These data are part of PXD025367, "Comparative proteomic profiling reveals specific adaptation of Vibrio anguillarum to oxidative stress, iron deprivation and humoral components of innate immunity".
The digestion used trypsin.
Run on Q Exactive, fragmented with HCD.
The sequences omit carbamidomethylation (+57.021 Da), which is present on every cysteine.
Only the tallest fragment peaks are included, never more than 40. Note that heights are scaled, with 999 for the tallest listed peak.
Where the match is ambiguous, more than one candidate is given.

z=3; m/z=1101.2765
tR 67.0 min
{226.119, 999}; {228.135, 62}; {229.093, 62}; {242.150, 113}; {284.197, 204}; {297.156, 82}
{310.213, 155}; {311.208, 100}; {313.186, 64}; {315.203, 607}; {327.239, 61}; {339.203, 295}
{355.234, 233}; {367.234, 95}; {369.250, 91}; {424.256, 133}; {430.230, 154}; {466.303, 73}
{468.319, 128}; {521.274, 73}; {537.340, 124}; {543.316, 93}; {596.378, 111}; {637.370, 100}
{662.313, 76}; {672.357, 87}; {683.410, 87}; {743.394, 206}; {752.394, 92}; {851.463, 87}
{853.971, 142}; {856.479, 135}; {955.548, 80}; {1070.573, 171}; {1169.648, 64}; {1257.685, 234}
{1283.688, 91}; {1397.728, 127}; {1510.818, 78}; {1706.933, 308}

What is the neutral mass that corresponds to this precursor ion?
Taking the proton mass 1.00728 off the m/z and then multiplying by 3 gives 3300.808 Da.

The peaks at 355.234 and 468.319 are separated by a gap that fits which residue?
They sit 113.085 apart, and that matches leucine or isoleucine (L/I) (residue mass 113.084).

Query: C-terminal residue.
K, that is, lysine.

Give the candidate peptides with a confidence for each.
LAVALQSIEFNAPQIPVINNVDVIAEIDPAK (0.99)

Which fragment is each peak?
{"internal-PQ": 226.119, "y_3": 315.203, "y_16": 1706.933, "internal-PQI": 339.203, "b_12": 1257.685, "b_4": 355.234, "y_7": 743.394, "b_3": 284.197, "y_10": 1070.573, "internal-IPV": 310.213, "y_4": 430.230, "y_16++": 853.971, "y_8": 856.479, "internal-PVIN": 424.256, "b_5": 468.319, "y_13": 1397.728, "internal-LQ": 242.150, "b_6": 596.378, "internal-PVINNV": 637.370, "y_5": 543.316, "y_12": 1283.688, "y_6": 672.357, "b_7": 683.410, "internal-APQ": 297.156, "y_9": 955.548, "y_14": 1510.818, "internal-ALQ": 313.186, "y_11": 1169.648, "internal-IN": 228.135, "internal-NN": 229.093, "a_4": 327.239}

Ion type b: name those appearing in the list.
b3, b4, b5, b6, b7 and b12.

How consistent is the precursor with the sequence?
Theoretical m/z = 1101.2729, thus error = +3.2 ppm.

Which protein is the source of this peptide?
Malonyl CoA-acyl carrier protein transacylase (fabD, A0ABD4QQR8), residues 212 to 242.

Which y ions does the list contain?
y3, y4, y5, y6, y7, y8, y9, y10, y11, y12, y13, y14 and y16.